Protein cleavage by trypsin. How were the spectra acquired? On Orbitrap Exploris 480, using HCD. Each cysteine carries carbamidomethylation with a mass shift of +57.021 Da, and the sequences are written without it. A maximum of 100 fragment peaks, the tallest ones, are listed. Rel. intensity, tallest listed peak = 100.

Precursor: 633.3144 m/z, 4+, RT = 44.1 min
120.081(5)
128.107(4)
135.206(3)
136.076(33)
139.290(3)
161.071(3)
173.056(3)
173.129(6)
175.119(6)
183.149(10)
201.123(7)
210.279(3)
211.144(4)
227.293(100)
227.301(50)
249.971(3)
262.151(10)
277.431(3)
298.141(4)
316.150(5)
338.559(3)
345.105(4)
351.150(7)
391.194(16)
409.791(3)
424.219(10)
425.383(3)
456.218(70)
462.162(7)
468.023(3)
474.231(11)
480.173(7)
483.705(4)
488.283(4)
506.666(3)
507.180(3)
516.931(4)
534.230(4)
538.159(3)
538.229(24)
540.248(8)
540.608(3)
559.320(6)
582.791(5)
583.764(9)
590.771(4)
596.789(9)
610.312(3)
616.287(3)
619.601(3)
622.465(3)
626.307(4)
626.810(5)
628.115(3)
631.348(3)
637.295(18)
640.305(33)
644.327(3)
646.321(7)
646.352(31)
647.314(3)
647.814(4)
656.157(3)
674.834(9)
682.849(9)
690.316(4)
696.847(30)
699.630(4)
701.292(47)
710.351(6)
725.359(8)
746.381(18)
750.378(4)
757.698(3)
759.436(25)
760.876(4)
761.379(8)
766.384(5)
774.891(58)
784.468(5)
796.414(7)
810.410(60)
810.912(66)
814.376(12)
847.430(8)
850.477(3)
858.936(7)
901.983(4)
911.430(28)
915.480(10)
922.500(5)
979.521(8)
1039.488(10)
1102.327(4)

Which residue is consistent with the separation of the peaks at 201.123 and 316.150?
With a residue mass of 115.027, aspartate (D) matches the gap of 115.027.

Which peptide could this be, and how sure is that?
VTDVNGDGRHDLLVGAPLYM[Oxidation]ESR (0.99)

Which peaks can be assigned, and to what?
136.076 Y immonium | 173.056 internal GD | 173.129 a2 | 175.119 y1 | 183.149 internal PL-CO | 201.123 b2 | 211.144 internal PL | 262.151 y2 | 298.141 b3-H2O | 316.150 b3 | 351.150 y5++ | 391.194 y3 | 424.219 y7-CH4SO++ | 456.218 y7++ | 474.231 y4-CH4SO | 516.931 b15+++ | 538.229 y4 | 540.608 b16+++ | 583.764 b11++ | 637.295 y5-CH4SO | 640.305 b12++ | 696.847 b13++ | 701.292 y5 | 746.381 b14++ | 750.378 y6-CH4SO | 766.384 b15-NH3++ | 774.891 b15++ | 810.410 b16++ | 810.912 b16++ isotope | 814.376 y6 | 847.430 y7-CH4SO | 858.936 b17++ | 911.430 y7 | 915.480 b18++ | 1039.488 y9

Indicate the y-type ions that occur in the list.
y1, y2, y3, y4, y5, y6, y7 and y9.